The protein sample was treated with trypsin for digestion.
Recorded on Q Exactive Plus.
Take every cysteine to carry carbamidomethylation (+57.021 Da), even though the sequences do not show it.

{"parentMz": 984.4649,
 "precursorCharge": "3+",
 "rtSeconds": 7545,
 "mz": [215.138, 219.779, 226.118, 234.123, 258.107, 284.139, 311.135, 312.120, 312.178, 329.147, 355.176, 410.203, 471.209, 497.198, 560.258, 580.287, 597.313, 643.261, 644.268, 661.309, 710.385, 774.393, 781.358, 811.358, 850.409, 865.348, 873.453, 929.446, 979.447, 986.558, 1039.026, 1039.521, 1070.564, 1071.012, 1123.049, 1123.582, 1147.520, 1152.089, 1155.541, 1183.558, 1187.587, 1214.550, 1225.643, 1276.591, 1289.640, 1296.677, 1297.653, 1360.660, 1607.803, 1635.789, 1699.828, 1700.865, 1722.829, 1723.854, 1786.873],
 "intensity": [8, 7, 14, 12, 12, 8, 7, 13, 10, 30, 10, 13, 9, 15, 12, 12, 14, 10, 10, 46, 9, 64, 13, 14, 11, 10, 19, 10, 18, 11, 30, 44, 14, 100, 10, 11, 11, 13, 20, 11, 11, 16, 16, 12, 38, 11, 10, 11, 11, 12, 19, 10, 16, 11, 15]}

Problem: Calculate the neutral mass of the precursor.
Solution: It comes to 2950.373 Da, via (m/z − 1.00728) × 3.

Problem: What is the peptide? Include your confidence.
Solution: AQEADAGPAPWASGPNAACE[+14.0157]LVLTTM[+15.9949]HR 0.90

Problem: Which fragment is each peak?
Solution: 1071.01 y19^2; 774.39 y6; 661.31 y5; 1289.64 y10; 329.15 b3; 873.45 y7; 1699.83 y15; 1786.87 y16; 497.20 b5-H2O; 226.12 AGP internal; 811.36 b9; 597.31 y5-CH4SO; 312.12 b3-NH3; 258.11 QE internal; 560.26 y4; 1276.59 y24^2; 1296.68 y11-CH4SO; 986.56 y8; 1147.52 b12-H2O; 1360.66 y11; 850.41 y15^2; 1183.56 y22^2; 355.18 APW internal; 643.26 b7; 929.45 y17^2; 312.18 y2; 215.14 LT internal; 284.14 PW internal; 311.14 b3-H2O

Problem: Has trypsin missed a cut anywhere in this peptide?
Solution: No site was missed.

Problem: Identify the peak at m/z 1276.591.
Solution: Ion: y24^2. m/z: 1276.591. Corresponds to the last 24 residues (DAGPAPWASGPNAACELVLTTMHR), charge 2+.